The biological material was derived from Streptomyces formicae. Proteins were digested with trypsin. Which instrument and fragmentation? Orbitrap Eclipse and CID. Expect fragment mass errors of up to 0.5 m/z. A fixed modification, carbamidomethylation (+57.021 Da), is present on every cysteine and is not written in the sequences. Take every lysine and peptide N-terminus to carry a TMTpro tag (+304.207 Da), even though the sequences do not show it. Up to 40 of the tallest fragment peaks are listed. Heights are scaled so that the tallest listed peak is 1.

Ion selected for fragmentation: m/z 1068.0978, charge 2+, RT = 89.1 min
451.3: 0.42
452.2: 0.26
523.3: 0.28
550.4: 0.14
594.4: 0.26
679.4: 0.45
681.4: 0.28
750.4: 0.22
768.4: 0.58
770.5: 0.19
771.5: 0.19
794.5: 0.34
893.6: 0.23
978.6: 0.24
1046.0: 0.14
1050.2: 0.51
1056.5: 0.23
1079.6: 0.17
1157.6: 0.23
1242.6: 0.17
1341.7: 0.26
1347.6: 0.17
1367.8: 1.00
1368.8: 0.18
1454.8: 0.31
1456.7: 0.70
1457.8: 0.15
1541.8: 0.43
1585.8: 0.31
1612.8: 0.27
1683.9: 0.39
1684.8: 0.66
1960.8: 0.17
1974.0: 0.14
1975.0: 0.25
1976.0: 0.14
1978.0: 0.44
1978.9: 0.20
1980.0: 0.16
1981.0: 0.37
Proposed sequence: FAASSPLTYVDEVK (secure, 99%)
Modifications: only the fixed ones
Formula: C86[13C]14H157N17[15N]4O29
Precursor mass error: +0.2 ppm
Cleavages seen: 12 of 13
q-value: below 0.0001
Protein: Putative peptidase (KY5_4292c, A0A291QBY5)
Residues: 534-547
Taxon: Streptomyces formicae
Measured neutral mass: 2134.181 Da
Residues whose order the peaks leave open: P6-L7
Fragment annotation:
y1: 451.3
b1: 452.2
b2: 523.3
y2: 550.4
b3: 594.4
y3: 679.4
b4: 681.4
b5-H2O: 750.4
b5: 768.4
y4: 794.5
y5: 893.6
b7: 978.6
y6: 1056.5
b8: 1079.6
y7: 1157.6
b9: 1242.6
b10: 1341.7
y9: 1367.8
y9 M+1: 1368.8
y10: 1454.8
b11: 1456.7
b11 M+1: 1457.8
y11: 1541.8
b12: 1585.8
y12: 1612.8
y13: 1683.9
b13: 1684.8